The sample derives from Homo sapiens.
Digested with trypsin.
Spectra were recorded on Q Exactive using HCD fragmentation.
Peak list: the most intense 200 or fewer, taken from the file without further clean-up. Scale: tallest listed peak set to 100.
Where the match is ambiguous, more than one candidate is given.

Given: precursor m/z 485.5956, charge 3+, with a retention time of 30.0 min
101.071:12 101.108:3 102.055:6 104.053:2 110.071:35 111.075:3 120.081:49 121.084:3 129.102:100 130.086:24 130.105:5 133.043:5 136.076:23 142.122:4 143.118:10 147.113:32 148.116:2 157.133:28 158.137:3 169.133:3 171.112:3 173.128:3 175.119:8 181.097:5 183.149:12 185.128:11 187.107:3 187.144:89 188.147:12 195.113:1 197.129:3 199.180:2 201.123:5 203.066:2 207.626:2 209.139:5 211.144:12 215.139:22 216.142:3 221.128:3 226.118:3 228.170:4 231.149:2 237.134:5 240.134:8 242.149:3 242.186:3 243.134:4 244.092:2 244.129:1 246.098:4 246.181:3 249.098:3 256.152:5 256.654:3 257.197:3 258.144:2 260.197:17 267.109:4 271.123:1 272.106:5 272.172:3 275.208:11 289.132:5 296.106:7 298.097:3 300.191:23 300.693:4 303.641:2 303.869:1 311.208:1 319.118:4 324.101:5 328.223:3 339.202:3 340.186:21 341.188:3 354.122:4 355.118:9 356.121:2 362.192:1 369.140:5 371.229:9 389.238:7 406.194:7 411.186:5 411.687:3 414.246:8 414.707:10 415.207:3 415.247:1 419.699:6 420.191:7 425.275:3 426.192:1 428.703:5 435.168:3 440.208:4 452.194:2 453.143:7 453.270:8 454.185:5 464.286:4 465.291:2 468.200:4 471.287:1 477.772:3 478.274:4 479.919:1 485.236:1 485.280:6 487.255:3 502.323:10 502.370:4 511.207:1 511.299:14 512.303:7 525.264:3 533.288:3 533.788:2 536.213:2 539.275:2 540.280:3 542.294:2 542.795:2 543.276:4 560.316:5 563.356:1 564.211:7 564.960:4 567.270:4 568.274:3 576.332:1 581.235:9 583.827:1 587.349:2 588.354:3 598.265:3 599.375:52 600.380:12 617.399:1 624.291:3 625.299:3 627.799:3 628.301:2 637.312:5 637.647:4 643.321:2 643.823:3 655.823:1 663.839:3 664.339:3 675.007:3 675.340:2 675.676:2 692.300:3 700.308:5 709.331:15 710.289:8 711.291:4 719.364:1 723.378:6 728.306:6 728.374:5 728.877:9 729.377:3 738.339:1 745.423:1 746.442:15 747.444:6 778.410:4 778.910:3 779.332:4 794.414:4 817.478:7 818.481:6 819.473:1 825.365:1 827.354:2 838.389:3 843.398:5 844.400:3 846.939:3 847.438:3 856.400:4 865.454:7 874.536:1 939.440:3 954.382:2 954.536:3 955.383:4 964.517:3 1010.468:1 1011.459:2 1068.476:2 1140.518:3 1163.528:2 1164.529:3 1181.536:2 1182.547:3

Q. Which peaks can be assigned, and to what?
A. 147.113 = y(1), 260.197 = y(2), 389.238 = y(3), 502.323 = y(4), 599.375 = y(5), 300.191 = y(5)^2, 746.442 = y(6), 874.536 = y(7), 583.827 = y(9)^2, 663.839 = y(10)^2, 289.132 = b(2), 452.194 = b(3), 581.235 = b(4), 709.331 = b(5), 856.400 = b(6), 428.703 = b(6)^2, 129.102 = y(1)-H2O, 130.086 = y(1)-NH3, 242.186 = y(2)-H2O, 371.229 = y(3)-H2O, 271.123 = b(2)-H2O, 272.106 = b(2)-NH3, 435.168 = b(3)-NH3, 564.211 = b(4)-NH3, 692.300 = b(5)-NH3, 838.389 = b(6)-H2O, 419.699 = b(6)-H2O^2, 420.191 = b(6)-NH3^2, 101.108 = a(1), 479.919 = p-NH3^3, 340.186 = int(PLE), 453.143 = int(C[Carbamidomethyl]YE), 453.270 = int(PLEL), 487.255 = int(FPLE), 568.274 = int(YEKF), 102.055 = imm E, 120.081 = imm F, 133.043 = imm C(cam), 136.076 = imm Y, 121.084 = imm F isotope, 130.105 = y(1)-H2O isotope, 148.116 = y(1) isotope, 300.693 = y(5)^2 isotope, 341.188 = int(PLE) isotope, 600.380 = y(5) isotope, 664.339 = y(10)^2 isotope, 747.444 = y(6) isotope

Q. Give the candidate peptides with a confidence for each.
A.
- KC[Carbamidomethyl]YEKFPLELK: 0.99
Probably mixed in: TLLALGC[Carbamidomethyl]HVGISDEHAEDKVKK (5+, m/z 484.86): 215.139 = b(2), 275.208 = y(2), 328.223 = b(3), 502.370 = y(4), 617.399 = y(5), 817.478 = y(7), 954.536 = y(8)